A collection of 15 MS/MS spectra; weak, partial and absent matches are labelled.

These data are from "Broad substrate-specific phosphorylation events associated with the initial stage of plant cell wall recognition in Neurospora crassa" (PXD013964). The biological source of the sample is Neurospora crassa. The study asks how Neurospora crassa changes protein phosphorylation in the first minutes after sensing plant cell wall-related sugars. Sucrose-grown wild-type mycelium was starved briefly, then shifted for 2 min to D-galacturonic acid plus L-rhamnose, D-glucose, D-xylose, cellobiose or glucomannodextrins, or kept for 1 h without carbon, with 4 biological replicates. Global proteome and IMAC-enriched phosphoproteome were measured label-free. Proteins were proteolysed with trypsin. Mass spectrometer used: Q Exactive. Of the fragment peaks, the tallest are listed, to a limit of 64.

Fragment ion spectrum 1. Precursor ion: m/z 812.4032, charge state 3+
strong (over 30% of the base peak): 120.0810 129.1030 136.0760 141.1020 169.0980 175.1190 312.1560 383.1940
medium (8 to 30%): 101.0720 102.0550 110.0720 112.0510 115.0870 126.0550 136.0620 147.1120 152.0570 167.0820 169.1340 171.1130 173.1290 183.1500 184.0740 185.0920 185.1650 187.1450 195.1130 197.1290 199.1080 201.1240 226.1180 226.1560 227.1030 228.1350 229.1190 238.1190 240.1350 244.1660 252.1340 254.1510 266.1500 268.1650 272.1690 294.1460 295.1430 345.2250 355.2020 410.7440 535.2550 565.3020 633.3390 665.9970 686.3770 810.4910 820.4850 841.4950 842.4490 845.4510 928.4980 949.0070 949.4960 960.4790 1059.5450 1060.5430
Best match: (pyro)-QTVAVTAPSQPPHHT(ph)PPRPTPR (85%); else something else (15%)
Precursor error: -1.2 ppm
Bonds covered: 5 of 21
From protein: FAD-dependent oxidoreductase-like enzyme (NCU05559, Q7S704)
Fragment annotation: 101.0720 (imm Q), 110.0720 (imm H), 175.1190 (y1), 185.0920 (a2), 272.1690 (y2), 294.1460 (b3-H2O), 312.1560 (b3), 383.1940 (b4), 410.7440 (y7++), 565.3020 (b6-H2O), 686.3770 (y12-H3PO4++), 820.4850 (y7), 842.4490 (y15-H3PO4++), 928.4980 (y17-H3PO4++)

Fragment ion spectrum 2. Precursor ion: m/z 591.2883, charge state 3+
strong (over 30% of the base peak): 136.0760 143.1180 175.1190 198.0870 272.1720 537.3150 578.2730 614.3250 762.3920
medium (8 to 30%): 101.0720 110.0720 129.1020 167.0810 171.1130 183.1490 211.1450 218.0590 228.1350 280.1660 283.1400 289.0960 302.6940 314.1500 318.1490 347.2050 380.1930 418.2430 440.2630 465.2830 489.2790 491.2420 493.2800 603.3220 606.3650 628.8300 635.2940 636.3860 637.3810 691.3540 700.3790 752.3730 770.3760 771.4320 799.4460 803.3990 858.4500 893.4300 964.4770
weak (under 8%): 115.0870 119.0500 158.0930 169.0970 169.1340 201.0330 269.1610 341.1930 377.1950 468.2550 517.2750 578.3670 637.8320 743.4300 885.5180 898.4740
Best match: AVGATPAAHKSS(ph)PPSASR (75%); else AVGATPAAHKS(ph)SPPSASR (15%)
From protein: Uncharacterized protein (NCU00420, U9WH02)
Fragment annotation, assuming the first: 110.0720 (imm H), 143.1180 (a2), 158.0930 (y1-NH3), 171.1130 (b2), 175.1190 (y1), 228.1350 (b3), 377.1950 (internal PAAH), 517.2750 (y5), 614.3250 (y6), 637.8320 (y13-H3PO4++), 770.3760 (y8-H3PO4), 898.4740 (y9-H3PO4)
Likely interfering peptide: T(ph)RPLSVYAAENAAATR/3 at m/z 590.96, with 347.2050 (y3), 418.2430 (y4), 489.2790 (y5), 603.3220 (y6), 635.2940 (b5), 803.3990 (y8)

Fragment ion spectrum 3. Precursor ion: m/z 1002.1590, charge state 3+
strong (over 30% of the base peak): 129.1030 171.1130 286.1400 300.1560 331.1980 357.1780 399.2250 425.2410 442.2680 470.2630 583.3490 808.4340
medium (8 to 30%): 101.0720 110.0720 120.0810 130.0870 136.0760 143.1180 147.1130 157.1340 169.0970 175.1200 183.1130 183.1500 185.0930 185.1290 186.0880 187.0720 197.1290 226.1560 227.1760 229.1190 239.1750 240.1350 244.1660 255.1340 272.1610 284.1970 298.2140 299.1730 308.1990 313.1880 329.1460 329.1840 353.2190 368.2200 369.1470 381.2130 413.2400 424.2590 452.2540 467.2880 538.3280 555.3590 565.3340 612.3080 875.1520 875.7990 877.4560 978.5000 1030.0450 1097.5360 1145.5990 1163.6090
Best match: LGLDAILGQSSTAVSNTDGKTS(ph)PVGSHSPK (85%); else something else (15%)
Precursor error: +0.0 ppm
Bonds covered: 10 of 29
From protein: Mannose-1-phosphate guanyltransferase (NCU03548, Q1K4M0)
Fragment annotation: 101.0720 (imm Q), 110.0720 (imm H), 129.1030 (y1-H2O), 130.0870 (y1-NH3), 143.1180 (a2), 147.1130 (y1), 171.1130 (b2), 226.1560 (y2-H2O), 244.1660 (y2), 272.1610 (internal TAV), 284.1970 (b3), 286.1400 (internal GLD), 298.2140 (internal AIL), 299.1730 (internal LGQ), 300.1560 (internal LDA), 313.1880 (y3-H2O), 331.1980 (y3), 357.1780 (internal GLDA), 381.2130 (b4-H2O), 399.2250 (b4), 413.2400 (internal LDAI), 442.2680 (a5), 452.2540 (b5-H2O), 470.2630 (b5), 565.3340 (b6-H2O), 583.3490 (b6), 612.3080 (y6), 808.4340 (y8), 877.4560 (y9-H3PO4), 978.5000 (y10-H3PO4), 1163.6090 (y12-H3PO4)

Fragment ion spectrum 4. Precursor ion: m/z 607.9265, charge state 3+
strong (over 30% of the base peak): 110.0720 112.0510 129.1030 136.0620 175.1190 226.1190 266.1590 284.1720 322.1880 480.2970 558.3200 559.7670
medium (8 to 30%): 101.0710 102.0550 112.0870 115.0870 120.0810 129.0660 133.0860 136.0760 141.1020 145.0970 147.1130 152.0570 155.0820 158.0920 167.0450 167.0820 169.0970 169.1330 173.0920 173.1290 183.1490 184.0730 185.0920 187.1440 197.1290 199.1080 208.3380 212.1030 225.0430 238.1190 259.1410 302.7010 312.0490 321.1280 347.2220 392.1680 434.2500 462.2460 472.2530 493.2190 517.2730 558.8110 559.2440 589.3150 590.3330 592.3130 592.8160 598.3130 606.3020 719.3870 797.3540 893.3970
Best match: AGESYFS(ph)PVAESPASSR (25%); else AGESYFSPVAES(ph)PASSR (25%); else AGES(ph)YFSPVAESPASSR (5%); else something else (45%)
Fragment annotation, assuming the first: 101.0710 (a2), 102.0550 (imm E), 112.0870 (imm R-NH3), 120.0810 (imm F), 129.0660 (b2), 136.0760 (imm Y), 158.0920 (y1-NH3), 175.1190 (y1), 259.1410 (y5++), 517.2730 (y5)

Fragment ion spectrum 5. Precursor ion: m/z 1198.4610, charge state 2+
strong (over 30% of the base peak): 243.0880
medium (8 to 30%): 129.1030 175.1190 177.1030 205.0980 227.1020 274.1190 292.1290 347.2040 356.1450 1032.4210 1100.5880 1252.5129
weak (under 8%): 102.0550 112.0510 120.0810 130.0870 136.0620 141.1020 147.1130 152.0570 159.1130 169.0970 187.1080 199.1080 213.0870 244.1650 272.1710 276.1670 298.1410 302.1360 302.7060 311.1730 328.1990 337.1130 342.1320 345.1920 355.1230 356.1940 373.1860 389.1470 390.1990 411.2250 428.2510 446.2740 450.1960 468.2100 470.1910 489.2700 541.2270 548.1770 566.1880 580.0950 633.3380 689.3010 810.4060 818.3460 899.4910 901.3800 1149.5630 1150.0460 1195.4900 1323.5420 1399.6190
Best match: GFSVDPEENAGYMT(ph)EY(ph)VATR (99%)
Precursor error: -1.8 ppm
Bonds covered: 8 of 19
From protein: Mitogen-activated protein kinase (mak-1, Q7RVR1)
Fragment annotation: 102.0550 (imm E), 120.0810 (imm F), 175.1190 (y1), 177.1030 (a2), 205.0980 (b2), 274.1190 (b3-H2O), 276.1670 (y2), 292.1290 (b3), 302.1360 (internal SVD), 342.1320 (internal DPE), 347.2040 (y3), 356.1450 (internal PEE), 373.1860 (b4-H2O), 446.2740 (y4), 470.1910 (internal PEEN), 541.2270 (internal PEENA), 689.3010 (y5), 818.3460 (y6), 901.3800 (y7-H3PO4), 1032.4210 (y8-H3PO4), 1195.4900 (y9-H3PO4), 1252.5129 (y10-H3PO4), 1323.5420 (y11-H3PO4)

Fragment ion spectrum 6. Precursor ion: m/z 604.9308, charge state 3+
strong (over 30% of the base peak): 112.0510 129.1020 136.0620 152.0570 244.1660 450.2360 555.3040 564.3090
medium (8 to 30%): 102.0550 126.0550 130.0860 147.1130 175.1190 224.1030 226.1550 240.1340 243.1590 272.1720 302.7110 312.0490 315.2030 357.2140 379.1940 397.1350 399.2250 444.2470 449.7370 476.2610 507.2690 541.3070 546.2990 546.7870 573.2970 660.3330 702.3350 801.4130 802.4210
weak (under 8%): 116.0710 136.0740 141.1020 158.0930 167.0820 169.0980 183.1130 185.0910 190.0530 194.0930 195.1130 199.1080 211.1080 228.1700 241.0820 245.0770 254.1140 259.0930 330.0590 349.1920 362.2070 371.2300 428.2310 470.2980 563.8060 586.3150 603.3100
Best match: VKEIT(ph)SEDEEEEAPK (50%); else VKEITS(ph)EDEEEEAPK (50%)
From protein: FK506-binding protein 4 (fkr-4, Q7SCN0)
Fragment annotation, assuming the first: 102.0550 (imm E), 129.1020 (y1-H2O), 130.0860 (y1-NH3), 147.1130 (y1), 226.1550 (y2-H2O), 228.1700 (b2), 244.1660 (y2), 315.2030 (y3), 357.2140 (b3), 444.2470 (y4), 470.2980 (b4), 702.3350 (y6)

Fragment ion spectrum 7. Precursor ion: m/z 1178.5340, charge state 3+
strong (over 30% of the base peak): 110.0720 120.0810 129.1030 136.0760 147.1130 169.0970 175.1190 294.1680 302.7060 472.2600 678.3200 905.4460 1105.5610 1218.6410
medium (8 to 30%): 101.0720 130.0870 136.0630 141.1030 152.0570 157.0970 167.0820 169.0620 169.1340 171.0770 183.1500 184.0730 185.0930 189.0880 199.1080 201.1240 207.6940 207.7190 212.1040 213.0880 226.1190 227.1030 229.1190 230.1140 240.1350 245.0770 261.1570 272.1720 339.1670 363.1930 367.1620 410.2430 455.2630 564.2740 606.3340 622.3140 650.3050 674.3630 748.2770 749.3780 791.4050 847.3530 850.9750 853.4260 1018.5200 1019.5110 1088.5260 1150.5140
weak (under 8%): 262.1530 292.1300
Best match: RHS(ph)TGEVTQGDSSGYQSTEDLISLNLNGGSTSR (60%); else RHST(ph)GEVTQGDSSGYQSTEDLISLNLNGGSTSR (30%)
From protein: Sporulation protein RMD1 (NCU07558, Q7S1Z5)
Fragment annotation, assuming the first: 101.0720 (imm Q), 110.0720 (imm H), 136.0760 (imm Y), 171.0770 (internal ST-H2O), 175.1190 (y1), 189.0880 (internal ST), 201.1240 (internal VT), 212.1040 (internal TQ-H2O), 229.1190 (internal EV), 230.1140 (internal TQ), 245.0770 (internal ED), 262.1530 (y2), 292.1300 (internal YQ), 294.1680 (b2), 363.1930 (y3), 455.2630 (internal LNLN), 564.2740 (y6), 650.3050 (b6-H3PO4), 678.3200 (y7), 748.2770 (b6), 749.3780 (b7-H3PO4), 791.4050 (y8), 847.3530 (b7), 905.4460 (y9), 1018.5200 (y10), 1088.5260 (y11-NH3), 1105.5610 (y11), 1150.5140 (b11-H3PO4), 1218.6410 (y12)

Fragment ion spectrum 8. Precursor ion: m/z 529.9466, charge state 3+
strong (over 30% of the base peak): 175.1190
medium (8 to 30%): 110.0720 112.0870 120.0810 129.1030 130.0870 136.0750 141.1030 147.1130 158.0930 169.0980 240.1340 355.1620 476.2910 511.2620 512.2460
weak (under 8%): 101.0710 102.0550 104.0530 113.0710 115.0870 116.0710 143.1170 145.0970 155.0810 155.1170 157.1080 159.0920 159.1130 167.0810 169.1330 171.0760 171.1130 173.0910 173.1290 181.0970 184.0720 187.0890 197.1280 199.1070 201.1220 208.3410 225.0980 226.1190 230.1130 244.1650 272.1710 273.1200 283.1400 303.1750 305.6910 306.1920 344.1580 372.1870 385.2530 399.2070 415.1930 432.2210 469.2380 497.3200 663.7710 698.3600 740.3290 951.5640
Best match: TAST(ph)PVPQTKPKPR (60%); else TAS(ph)TPVPQTKPKPR (30%)
From protein: Sporulation-specific protein 6 (NCU05972, Q7S033)
Fragment annotation, assuming the first: 101.0710 (imm Q), 112.0870 (imm R-NH3), 145.0970 (a2), 155.0810 (b2-H2O), 157.1080 (y1-H2O), 158.0930 (y1-NH3), 173.0910 (b2), 175.1190 (y1), 272.1710 (y2), 476.2910 (y8++), 497.3200 (y4), 698.3600 (b13-H2O++), 951.5640 (y8)

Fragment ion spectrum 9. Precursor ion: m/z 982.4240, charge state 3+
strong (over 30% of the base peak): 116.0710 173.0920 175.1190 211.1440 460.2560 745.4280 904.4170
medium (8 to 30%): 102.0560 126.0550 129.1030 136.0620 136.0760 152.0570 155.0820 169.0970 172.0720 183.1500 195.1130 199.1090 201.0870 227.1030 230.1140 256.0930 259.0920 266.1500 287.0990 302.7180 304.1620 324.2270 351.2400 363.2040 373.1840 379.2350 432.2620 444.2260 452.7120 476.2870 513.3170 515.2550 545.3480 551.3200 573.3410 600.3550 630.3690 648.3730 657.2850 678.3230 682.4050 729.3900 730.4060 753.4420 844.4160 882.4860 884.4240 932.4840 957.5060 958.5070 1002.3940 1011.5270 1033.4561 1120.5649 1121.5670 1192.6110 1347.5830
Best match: RIQGQVAEES(ph)PEDS(ph)GNDEVPPPPALGP (90%)
Precursor error: -0.9 ppm
Bonds covered: 9 of 26
From protein: Phosphatidylserine decarboxylase proenzyme 2 (PSD2, Q1K8E2)
Fragment annotation: 102.0560 (imm E), 116.0710 (y1), 155.0820 (y2-H2O), 173.0920 (y2), 266.1500 (internal PPA), 287.0990 (internal GND), 363.2040 (internal PPPA), 379.2350 (internal PPAL), 460.2560 (internal PPPPA), 476.2870 (internal PPPAL), 551.3200 (y6), 573.3410 (internal PPPPAL), 648.3730 (y7), 682.4050 (b6), 745.4280 (y8), 753.4420 (b7), 882.4860 (b8), 1002.3940 (b18-H3PO4++), 1011.5270 (b9)

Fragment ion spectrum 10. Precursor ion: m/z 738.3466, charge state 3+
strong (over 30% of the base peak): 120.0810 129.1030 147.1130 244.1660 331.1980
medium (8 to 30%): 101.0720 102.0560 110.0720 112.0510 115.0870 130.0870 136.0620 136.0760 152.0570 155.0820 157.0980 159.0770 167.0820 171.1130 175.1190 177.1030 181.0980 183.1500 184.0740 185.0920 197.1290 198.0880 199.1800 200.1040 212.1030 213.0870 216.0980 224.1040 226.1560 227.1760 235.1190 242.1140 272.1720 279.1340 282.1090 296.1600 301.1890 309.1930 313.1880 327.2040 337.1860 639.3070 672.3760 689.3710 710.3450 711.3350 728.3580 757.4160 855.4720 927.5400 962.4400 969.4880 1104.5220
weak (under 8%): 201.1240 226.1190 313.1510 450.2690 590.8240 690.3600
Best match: QALESQALGFTGGNS(ph)PMLSPK (80%); else QALESQALGFT(ph)GGNSPMLSPK (5%)
From protein: Dim2-associated protein 1 (dap-1, V5IMT0)
Fragment annotation, assuming the first: 101.0720 (a1), 102.0560 (imm E), 120.0810 (imm F), 129.1030 (y1-H2O), 130.0870 (y1-NH3), 147.1130 (y1), 157.0980 (y3-H2O++), 198.0880 (internal TGG-H2O), 200.1040 (b2), 216.0980 (internal TGG), 226.1560 (y2-H2O), 244.1660 (y2), 296.1600 (b3-NH3), 313.1880 (b3), 331.1980 (y3), 639.3070 (b6-H2O), 672.3760 (y6), 710.3450 (b7-H2O), 711.3350 (b7-NH3), 728.3580 (b7), 969.4880 (y10-H3PO4)

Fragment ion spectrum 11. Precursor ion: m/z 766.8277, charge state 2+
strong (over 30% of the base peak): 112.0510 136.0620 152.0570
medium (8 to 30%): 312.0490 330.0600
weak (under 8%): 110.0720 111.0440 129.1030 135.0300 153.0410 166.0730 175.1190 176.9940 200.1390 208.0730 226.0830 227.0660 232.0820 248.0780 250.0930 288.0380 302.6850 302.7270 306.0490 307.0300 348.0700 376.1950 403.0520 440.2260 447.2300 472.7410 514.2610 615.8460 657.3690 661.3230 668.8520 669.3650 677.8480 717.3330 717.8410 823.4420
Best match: KATSGS(ph)PS(ph)PLANSR (50%); else KATS(ph)GSPS(ph)PLANSR (25%); else KAT(ph)SGSPS(ph)PLANSR (15%)
From protein: Ubiquitin-like protease family profile domain-containing protein (NCU01366, V5IP91)
Fragment annotation, assuming the first: 175.1190 (y1), 200.1390 (b2), 376.1950 (y3), 447.2300 (y4), 514.2610 (b6-H3PO4), 657.3690 (y6), 717.8410 (precursor-H3PO4++), 823.4420 (y8-H3PO4)

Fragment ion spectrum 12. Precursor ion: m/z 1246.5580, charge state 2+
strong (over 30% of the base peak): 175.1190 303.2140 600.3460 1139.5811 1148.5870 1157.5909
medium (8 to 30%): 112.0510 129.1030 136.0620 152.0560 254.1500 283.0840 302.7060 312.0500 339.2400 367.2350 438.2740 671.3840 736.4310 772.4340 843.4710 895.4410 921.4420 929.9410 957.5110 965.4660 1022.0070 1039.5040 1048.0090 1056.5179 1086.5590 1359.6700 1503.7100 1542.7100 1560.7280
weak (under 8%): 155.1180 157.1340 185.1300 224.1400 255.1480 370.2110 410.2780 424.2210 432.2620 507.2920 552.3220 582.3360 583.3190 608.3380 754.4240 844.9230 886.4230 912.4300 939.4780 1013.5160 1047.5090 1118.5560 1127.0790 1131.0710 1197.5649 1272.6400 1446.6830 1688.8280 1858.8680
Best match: ALS(ph)LAS(ph)TKGGSSDAENATAPAEKR (95%)
Precursor error: +0.9 ppm
Bonds covered: 18 of 23
From protein: calcium/calmodulin-dependent protein kinase (camk-1, V5IQT6)
Fragment annotation: 157.1340 (a2), 175.1190 (y1), 185.1300 (b2), 254.1500 (b3-H3PO4), 303.2140 (y2), 367.2350 (b4-H3PO4), 432.2620 (y3), 438.2740 (b5-H3PO4), 582.3360 (y5-H2O), 583.3190 (y5-NH3), 600.3460 (y5), 671.3840 (y6), 754.4240 (y7-H2O), 772.4340 (y7), 843.4710 (y8), 844.9230 (y17++), 886.4230 (y18-H2O++), 895.4410 (y18++), 929.9410 (y19-H3PO4++), 957.5110 (y9), 965.4660 (y20-H3PO4++), 1022.0070 (y21-H3PO4++), 1086.5590 (y10), 1139.5811 (y11-H2O), 1157.5909 (y11), 1197.5649 (precursor-H3PO4++), 1272.6400 (y12), 1359.6700 (y13), 1446.6830 (y14), 1503.7100 (y15), 1542.7100 (y16-H2O), 1560.7280 (y16), 1688.8280 (y17), 1858.8680 (y19-H3PO4)

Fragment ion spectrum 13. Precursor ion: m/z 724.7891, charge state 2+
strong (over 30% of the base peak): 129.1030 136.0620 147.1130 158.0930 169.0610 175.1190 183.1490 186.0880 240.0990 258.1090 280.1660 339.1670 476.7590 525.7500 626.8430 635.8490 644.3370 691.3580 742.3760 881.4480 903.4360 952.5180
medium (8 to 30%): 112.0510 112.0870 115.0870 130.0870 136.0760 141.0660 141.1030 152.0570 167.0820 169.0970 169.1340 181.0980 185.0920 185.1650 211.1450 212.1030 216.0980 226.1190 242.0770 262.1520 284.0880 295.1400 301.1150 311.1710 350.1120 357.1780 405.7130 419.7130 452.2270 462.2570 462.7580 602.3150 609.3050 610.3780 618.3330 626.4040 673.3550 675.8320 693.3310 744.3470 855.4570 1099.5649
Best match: NADPLS(ph)AGS(ph)DTLK (60%); else NADPLS(ph)AGSDT(ph)LK (30%)
From protein: Spindle pole body component (NCU05296, Q7S902)
Fragment annotation, assuming the first: 129.1030 (y1-H2O), 130.0870 (y1-NH3), 147.1130 (y1), 158.0930 (a2), 169.0610 (b2-NH3), 186.0880 (b2), 284.0880 (b3-NH3), 301.1150 (b3), 525.7500 (y10-H3PO4++), 602.3150 (y6-H3PO4), 673.3550 (y7-H3PO4)

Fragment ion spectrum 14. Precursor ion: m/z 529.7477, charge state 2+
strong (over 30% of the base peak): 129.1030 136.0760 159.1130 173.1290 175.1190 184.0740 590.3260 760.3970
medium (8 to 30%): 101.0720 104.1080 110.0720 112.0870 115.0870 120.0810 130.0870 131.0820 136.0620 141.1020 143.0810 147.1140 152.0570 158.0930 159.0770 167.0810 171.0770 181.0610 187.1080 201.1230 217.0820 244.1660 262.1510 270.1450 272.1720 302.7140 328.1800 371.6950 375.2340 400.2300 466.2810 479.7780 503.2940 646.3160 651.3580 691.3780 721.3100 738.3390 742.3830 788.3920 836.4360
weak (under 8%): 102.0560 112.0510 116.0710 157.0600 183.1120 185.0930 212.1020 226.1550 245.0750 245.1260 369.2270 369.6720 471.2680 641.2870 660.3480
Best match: SLS(ph)TSGALSR (95%)
Precursor error: +0.3 ppm
Bonds covered: 7 of 9
From protein: Calcium-channel protein CCH1 (smco-1, Q7SCM1)
Fragment annotation: 112.0870 (imm R-NH3), 158.0930 (y1-NH3), 173.1290 (a2), 175.1190 (y1), 183.1120 (b2-H2O), 201.1230 (b2), 245.1260 (y2-NH3), 262.1510 (y2), 270.1450 (b3-H3PO4), 375.2340 (y3), 503.2940 (y5), 590.3260 (y6), 691.3780 (y7), 760.3970 (y8-H3PO4)

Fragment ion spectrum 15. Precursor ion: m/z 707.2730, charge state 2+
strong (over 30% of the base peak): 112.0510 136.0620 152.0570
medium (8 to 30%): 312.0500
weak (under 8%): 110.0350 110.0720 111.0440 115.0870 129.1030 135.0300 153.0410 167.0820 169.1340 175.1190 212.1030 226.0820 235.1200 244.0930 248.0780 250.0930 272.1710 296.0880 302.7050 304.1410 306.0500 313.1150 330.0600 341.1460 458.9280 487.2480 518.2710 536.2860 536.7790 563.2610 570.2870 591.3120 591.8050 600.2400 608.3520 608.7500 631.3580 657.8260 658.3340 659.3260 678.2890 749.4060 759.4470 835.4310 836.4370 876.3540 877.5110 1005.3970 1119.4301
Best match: VPNES(ph)EDEQMR (90%)
Precursor error: +2.5 ppm
Bonds covered: 3 of 10
From protein: Uncharacterized protein (NCU05265, Q7S8C0)
Fragment annotation: 169.1340 (a2), 175.1190 (y1), 563.2610 (y4), 608.7500 (y10-H3PO4++), 678.2890 (y5), 876.3540 (y7-H3PO4), 1005.3970 (y8-H3PO4), 1119.4301 (y9-H3PO4)